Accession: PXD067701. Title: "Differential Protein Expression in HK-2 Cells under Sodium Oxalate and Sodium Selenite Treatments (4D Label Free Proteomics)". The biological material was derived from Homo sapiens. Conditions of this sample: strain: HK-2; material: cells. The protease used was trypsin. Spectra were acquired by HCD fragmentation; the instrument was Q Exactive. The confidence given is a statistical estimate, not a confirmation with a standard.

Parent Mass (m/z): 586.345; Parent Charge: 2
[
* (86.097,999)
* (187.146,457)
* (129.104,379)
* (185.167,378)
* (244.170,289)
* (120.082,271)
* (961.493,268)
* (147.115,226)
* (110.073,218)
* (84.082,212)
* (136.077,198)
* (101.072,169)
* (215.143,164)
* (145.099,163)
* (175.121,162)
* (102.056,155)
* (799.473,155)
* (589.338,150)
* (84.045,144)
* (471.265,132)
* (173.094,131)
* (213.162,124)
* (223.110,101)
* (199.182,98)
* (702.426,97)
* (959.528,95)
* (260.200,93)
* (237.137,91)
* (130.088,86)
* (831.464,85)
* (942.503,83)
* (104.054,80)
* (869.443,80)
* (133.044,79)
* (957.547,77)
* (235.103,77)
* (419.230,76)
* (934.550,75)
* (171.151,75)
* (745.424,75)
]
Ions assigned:
147.115,y1 +K
260.200,y2 +L
589.338,y5 +QNS
702.426,y6 +L
799.473,y7 +P
957.547,y9 +GT
215.143,b2 +IT
129.104,y1-H2O
130.088,y1-NH3
187.146,a2
244.170,a3
84.045,imm. Q-NH3
84.082,imm. K-NH3
86.097,imm. L/I
101.072,imm. Q
Proposed sequence: ITGTPLQNSLK
Confidence: leaning
Lower-ranked matches: LTGTPIQNSLK (doubtful)
Mass alone cannot separate the I and L versions.
Neutral mass: 1170.675 Da